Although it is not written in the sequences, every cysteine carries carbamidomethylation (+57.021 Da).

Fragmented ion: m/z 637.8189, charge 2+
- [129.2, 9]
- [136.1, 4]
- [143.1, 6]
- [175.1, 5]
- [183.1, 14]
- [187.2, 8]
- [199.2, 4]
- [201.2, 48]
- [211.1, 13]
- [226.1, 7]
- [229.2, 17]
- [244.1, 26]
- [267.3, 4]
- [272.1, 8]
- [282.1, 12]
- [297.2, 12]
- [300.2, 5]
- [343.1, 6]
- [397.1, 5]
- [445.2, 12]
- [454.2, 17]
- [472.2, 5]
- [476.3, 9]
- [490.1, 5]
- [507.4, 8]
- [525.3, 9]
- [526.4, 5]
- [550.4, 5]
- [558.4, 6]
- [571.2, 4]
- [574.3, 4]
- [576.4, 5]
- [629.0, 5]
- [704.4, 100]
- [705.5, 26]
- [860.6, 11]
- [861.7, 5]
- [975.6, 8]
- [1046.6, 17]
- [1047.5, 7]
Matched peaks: 476.3 y4, 704.4 y6, 860.6 y8, 975.6 y9, 1046.6 y10, 229.2 b2, 300.2 b3, 472.2 b5, 571.2 b6, 129.2 y1-H2O, 211.1 b2-H2O, 282.1 b3-H2O, 454.2 b5-H2O, 201.2 a2, 272.1 a3, 629.0 precursor-H2O²⁺, 705.5 y6 iso1, 861.7 y8 iso1, 1047.5 y10 iso1
What it could be:
1. EVADGVPMSEIK (0.99)
PTMs: none
Molecular formula: C54H91N13O20S
Calculated mass: 1273.6224 Da
Precursor mass error: +0.7 ppm
Bonds covered: 6 of 11
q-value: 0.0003
Species: Methylorubrum extorquens
Residues whose order the peaks leave open: E1-V2, P7-M8, S9-K12

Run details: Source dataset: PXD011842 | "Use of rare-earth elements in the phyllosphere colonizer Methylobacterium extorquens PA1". Sampled organism(s): Methylorubrum extorquens PA1. Sample conditions: strain: PA1; material: bacterial cells. The protease used was trypsin. MS instrument: Orbitrap Fusion | fragmentation: HCD. The fragment scans are low resolution (about ±0.5 m/z).